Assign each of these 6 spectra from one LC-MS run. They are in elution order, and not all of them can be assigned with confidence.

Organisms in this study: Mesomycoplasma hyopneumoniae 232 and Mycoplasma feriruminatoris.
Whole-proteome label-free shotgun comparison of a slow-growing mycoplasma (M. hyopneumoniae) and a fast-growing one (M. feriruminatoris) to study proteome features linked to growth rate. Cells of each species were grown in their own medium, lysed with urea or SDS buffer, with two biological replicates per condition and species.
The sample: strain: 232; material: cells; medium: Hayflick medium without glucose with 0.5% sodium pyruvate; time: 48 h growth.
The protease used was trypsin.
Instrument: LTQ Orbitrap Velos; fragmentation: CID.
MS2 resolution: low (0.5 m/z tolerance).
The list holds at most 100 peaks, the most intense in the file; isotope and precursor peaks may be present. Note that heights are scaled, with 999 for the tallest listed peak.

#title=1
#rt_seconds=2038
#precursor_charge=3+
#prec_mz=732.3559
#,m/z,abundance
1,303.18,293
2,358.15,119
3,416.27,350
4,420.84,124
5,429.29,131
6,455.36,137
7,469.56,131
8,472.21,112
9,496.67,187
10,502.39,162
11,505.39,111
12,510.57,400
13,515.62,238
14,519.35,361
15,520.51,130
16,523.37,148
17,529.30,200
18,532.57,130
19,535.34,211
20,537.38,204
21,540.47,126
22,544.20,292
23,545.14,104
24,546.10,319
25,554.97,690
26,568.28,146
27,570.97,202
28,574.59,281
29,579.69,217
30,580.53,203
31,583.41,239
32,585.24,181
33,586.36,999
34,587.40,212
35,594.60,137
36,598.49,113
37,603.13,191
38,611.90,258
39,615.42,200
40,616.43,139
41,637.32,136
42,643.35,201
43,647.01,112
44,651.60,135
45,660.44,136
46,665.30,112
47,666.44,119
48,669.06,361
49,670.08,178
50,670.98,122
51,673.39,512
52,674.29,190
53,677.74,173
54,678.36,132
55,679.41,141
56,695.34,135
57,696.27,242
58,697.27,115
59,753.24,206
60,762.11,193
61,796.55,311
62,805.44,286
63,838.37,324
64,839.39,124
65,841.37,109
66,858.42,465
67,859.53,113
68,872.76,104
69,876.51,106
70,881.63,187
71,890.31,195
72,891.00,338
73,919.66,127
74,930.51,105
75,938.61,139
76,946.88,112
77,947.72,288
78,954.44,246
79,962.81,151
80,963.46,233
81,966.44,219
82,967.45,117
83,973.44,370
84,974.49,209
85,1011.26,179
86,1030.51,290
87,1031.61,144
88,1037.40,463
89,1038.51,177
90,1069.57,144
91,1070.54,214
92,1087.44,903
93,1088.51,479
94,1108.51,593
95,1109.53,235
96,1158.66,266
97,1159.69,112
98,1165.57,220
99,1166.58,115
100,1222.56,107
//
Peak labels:
m/z 303.18: y2+ +QR
m/z 416.27: y3+ +I
m/z 529.30: y4+ +L
m/z 586.36: y5+ +G
m/z 673.39: y6+ +S
m/z 858.42: y8+ +QG
m/z 973.44: y9+ +N(+0.98)
m/z 1030.51: y10+ +G
m/z 1087.44: y11+ +G
m/z 544.20: y11++
m/z 1158.66: y12+ +A
m/z 579.69: y12++
m/z 615.42: y13++ +A
m/z 679.41: y14++ +Q
m/z 919.66: y18++
m/z 358.15: b4+
m/z 838.37: b8+
m/z 966.44: b9+ +Q
m/z 1037.40: b10+ +A
m/z 519.35: b10++
m/z 1108.51: b11+ +A
m/z 554.97: b11++
m/z 1165.57: b12+ +G
m/z 583.41: b12++
m/z 1222.56: b13+ +G
m/z 611.90: b13++
m/z 669.06: b14++ +N(+0.98)
m/z 762.11: b16++ +QG
m/z 805.44: b17++ +S
m/z 890.31: b19++ +GL
m/z 946.88: b20++ +I
m/z 1011.26: b21++ +Q
m/z 796.55: b17-H2O++
m/z 1069.57: y21++ or y11-H2O+
m/z 587.40: y5+ isotope
m/z 674.29: y6+ isotope
m/z 839.39: b8+ isotope
m/z 859.53: y8+ isotope
m/z 967.45: b9+ isotope
m/z 974.49: y9+ isotope
m/z 1031.61: y10+ isotope
m/z 1038.51: b10+ isotope
m/z 1088.51: y11+ isotope
m/z 1109.53: b11+ isotope
m/z 1159.69: y12+ isotope
m/z 1166.58: b12+ isotope
Possible identities:
  GNVSSHQQQAAGGN(+0.98)QGSGLIQR	leaning, 80%
  GNVSSHQQQAAGGNQ(+0.98)GSGLIQR	doubtful, 15%

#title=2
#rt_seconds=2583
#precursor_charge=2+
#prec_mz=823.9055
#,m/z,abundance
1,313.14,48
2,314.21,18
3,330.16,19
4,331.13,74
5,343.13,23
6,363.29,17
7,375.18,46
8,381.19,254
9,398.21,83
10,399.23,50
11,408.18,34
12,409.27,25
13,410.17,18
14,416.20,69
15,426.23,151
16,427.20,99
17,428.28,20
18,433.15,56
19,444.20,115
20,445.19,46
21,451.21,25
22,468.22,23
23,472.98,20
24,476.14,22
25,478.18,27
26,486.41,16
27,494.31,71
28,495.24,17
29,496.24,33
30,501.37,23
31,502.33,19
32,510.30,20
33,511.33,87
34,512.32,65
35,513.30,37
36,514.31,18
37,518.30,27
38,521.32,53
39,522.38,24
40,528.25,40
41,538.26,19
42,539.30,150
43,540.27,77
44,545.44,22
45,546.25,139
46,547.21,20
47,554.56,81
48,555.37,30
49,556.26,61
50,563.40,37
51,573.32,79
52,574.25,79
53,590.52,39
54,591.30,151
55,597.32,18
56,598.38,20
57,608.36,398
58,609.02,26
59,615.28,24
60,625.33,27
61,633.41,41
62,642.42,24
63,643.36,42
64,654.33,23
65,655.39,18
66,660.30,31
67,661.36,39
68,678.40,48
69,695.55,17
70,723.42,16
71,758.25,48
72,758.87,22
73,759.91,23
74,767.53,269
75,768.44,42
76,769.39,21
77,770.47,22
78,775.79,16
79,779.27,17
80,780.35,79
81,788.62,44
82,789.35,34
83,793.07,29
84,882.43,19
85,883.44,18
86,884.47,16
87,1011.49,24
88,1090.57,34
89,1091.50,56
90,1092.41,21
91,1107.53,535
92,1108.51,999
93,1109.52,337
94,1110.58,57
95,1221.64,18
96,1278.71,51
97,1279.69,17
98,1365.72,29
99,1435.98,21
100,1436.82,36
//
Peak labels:
m/z 540.27: y4+
m/z 1011.49: y8+
m/z 1108.51: y9+ +P
m/z 554.56: y9++
m/z 1278.71: y11+ +GI
m/z 1365.72: y12+ +S
m/z 767.53: y14++ +PA
m/z 426.23: b5+
m/z 539.30: b6+ +I
m/z 1107.53: b11+
m/z 1091.50: y9-NH3+
m/z 408.18: b5-H2O+
m/z 521.32: b6-H2O+
m/z 398.21: a5+
m/z 511.33: a6+
m/z 608.36: a7+
m/z 522.38: b6-H2O+ isotope
m/z 1092.41: y9-NH3+ isotope
m/z 1109.52: y9+ isotope
m/z 1279.69: y11+ isotope
Possible identities:
  IPASGIPQNNDSYN(+0.98)R	tentative, 55%
  other	tentative, 45%

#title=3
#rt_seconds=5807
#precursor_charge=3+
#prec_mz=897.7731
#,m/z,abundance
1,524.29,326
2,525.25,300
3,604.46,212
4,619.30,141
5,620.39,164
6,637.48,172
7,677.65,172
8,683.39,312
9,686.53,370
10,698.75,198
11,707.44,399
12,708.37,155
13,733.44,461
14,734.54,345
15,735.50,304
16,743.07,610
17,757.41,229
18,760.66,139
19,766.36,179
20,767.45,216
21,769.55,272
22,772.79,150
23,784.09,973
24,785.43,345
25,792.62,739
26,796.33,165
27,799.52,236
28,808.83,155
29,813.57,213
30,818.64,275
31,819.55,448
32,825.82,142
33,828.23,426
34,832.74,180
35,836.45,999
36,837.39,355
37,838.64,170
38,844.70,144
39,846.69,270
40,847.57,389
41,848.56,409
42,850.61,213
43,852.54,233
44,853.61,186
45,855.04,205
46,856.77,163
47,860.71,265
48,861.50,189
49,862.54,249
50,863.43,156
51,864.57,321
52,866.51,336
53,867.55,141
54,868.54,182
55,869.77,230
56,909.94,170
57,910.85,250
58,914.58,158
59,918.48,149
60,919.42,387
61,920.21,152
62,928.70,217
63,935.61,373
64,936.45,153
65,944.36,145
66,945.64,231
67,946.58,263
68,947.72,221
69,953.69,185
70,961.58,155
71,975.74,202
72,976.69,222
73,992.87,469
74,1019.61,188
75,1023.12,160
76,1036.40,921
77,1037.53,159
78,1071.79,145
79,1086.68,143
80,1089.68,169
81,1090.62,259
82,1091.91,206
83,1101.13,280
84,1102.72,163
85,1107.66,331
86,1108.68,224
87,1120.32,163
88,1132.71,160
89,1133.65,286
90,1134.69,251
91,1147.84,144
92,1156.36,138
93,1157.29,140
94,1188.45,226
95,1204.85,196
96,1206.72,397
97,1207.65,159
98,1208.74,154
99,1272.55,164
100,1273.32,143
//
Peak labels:
m/z 620.39: y5+
m/z 707.44: y6+ +S
m/z 836.45: y7+ +E
m/z 935.61: y8+ +V
m/z 1107.66: y10+ +AT
m/z 1206.72: y11+ +V
m/z 953.69: y18++
m/z 1102.72: y21++ +LNA
m/z 785.43: b7+
m/z 686.53: b13++
m/z 743.07: b14++ +L
m/z 792.62: b15++ +V
m/z 828.23: b16++ +A
m/z 992.87: b19++ +TVE
m/z 918.48: y8-NH3+
m/z 1090.62: y10-NH3+
m/z 767.45: b7-H2O+
m/z 1036.40: b20++ or y9+
m/z 708.37: y6+ isotope
m/z 837.39: y7+ isotope
m/z 936.45: y8+ isotope
m/z 1108.68: y10+ isotope
m/z 1207.65: y11+ isotope
Possible identities:
  SHDFLNAP(+15.99)AATMVLVATVESENTEK selected as M+1	tentative, 50%
  SHDFLNAPAATM(+15.99)VLVATVESENTEK selected as M+1	tentative, 45%

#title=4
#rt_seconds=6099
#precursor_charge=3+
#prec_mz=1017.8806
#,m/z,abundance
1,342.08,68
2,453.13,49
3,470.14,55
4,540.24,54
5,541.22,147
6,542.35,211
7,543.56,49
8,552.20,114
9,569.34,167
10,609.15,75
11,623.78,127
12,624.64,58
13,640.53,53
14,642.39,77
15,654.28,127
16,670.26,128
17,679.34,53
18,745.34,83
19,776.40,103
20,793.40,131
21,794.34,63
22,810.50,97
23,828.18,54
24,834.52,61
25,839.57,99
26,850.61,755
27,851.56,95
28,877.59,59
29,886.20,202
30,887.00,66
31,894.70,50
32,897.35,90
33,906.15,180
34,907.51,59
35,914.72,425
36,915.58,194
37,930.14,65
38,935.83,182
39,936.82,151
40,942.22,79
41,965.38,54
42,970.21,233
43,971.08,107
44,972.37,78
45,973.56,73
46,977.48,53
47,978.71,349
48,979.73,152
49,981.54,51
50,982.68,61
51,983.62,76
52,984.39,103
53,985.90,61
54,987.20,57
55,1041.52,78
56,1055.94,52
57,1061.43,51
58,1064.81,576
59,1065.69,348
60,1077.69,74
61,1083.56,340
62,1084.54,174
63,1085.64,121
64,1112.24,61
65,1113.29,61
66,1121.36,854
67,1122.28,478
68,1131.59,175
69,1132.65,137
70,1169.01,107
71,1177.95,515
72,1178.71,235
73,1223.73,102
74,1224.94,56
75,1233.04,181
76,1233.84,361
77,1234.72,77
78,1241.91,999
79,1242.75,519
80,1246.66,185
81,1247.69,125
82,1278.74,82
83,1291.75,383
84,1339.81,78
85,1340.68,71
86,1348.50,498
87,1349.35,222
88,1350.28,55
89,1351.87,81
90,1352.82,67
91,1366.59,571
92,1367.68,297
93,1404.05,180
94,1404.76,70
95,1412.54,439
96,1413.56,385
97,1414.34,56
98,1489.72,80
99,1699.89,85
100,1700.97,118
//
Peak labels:
m/z 839.57: y8+
m/z 1083.56: y10+ +PF
m/z 542.35: y10++
m/z 1246.66: y11+ +Y
m/z 623.78: y11++
m/z 1489.72: y13+ +GW
m/z 745.34: y13++
m/z 1699.89: y15+ +PL
m/z 850.61: y15++
m/z 886.20: y16++ +A
m/z 914.72: y17++ +G
m/z 978.71: y18++ +Q
m/z 1064.81: y20++ +TA
m/z 1121.36: y21++ +L
m/z 1177.95: y22++ +I
m/z 1241.91: y23++ +Q
m/z 1348.50: y25++ +NV
m/z 1412.54: y26++ +Q
m/z 470.14: b4+
m/z 569.34: b5+ +V
m/z 810.50: b7+ +QI
m/z 1223.73: b11+
m/z 1351.87: b13+ +GA
m/z 984.39: b18++
m/z 1112.24: y21-H2O++
m/z 453.13: b4-NH3+
m/z 552.20: b5-NH3+
m/z 679.34: b6-H2O+
m/z 1077.69: b10-H2O+
m/z 541.22: a5+
m/z 1084.54: y10+ isotope
m/z 1247.69: y11+ isotope
m/z 1352.82: b13+ isotope
Possible identities:
  NIQNVQILTAQGAPLGWYPFGNHSALIK selected as M+1	confident, 98%
Modifications: none
Intensity explained: 48%

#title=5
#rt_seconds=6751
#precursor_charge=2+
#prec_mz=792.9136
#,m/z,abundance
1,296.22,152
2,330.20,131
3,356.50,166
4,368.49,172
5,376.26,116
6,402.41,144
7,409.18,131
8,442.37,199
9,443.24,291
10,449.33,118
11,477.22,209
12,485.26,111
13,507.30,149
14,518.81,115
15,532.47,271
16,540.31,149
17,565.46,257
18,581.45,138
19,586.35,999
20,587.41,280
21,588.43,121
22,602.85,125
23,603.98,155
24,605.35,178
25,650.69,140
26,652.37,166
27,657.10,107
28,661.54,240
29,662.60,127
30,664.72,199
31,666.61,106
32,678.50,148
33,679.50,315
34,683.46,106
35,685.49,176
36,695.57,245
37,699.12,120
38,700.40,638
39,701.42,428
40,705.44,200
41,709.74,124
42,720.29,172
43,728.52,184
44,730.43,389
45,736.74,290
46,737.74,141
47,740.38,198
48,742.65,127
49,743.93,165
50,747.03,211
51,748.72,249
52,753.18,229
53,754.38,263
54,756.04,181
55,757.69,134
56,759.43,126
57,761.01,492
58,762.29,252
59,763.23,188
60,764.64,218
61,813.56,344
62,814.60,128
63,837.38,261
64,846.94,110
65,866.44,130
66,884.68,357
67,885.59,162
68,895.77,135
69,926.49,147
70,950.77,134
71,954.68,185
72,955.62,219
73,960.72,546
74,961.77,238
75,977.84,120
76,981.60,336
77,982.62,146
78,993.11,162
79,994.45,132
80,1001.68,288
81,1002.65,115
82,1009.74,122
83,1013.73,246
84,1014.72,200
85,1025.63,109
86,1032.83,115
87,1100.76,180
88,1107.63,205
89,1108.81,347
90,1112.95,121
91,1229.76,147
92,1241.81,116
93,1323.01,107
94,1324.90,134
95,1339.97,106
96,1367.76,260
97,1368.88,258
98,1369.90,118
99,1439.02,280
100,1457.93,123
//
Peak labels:
m/z 376.26: y3+ +NSR
m/z 586.35: y5+ +PL
m/z 700.40: y6+ +N
m/z 813.56: y7+ +L
m/z 960.72: y8+ +F
m/z 1107.63: y9+ +F
m/z 1367.76: y11+ +IF
m/z 330.20: b3+ +SEI
m/z 477.22: b4+ +F
m/z 884.68: b7+ +FFL
m/z 449.33: a4+
m/z 587.41: y5+ isotope
m/z 814.60: y7+ isotope
m/z 885.59: b7+ isotope
m/z 961.77: y8+ isotope
m/z 1368.88: y11+ isotope
Possible identities:
  SEIFFFLNPLNSR selected as M+1	confident, 99%
Modifications: none
Intensity explained: 25%

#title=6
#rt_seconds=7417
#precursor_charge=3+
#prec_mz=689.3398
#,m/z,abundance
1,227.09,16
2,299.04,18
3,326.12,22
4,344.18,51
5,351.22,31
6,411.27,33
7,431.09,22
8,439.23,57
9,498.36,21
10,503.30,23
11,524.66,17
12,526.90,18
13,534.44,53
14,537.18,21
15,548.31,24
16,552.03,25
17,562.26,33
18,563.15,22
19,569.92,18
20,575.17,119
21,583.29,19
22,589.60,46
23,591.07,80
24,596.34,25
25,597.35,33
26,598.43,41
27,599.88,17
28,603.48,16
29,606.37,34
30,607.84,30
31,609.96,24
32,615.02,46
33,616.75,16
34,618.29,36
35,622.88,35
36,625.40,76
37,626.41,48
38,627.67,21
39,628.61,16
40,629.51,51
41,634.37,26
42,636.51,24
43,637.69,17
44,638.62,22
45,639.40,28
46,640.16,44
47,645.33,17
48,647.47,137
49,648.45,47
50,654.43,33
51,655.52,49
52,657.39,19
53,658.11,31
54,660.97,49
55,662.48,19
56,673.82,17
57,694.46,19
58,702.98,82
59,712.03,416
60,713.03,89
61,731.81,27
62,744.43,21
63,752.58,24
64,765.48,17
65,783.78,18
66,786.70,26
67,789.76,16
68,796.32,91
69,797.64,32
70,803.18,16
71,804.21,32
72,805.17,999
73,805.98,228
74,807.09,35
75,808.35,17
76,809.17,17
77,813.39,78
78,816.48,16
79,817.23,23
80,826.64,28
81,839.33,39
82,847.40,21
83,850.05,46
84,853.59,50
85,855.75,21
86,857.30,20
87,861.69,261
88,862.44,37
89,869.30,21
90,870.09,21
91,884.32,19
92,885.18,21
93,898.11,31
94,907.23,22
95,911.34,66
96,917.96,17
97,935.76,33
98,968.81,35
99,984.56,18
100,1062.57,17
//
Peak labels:
m/z 351.22: y3+ +FGK
m/z 647.47: y11++
m/z 712.03: y12++ +E
m/z 805.17: y13++ +W
m/z 861.69: y14++ +I
m/z 344.18: b3+ +EDV
m/z 702.98: y12-H2O++
m/z 796.32: y13-H2O++ or y13-NH3++
Possible identities:
  EDVIWELLNHAQEHFGK selected as M+1	doubtful, 30%
  EDVIWELLN(+0.98)HAQEHFGK	doubtful, 15%
  EDVIWELLNHAQ(+0.98)EHFGK	doubtful, 10%
  other	tentative, 45%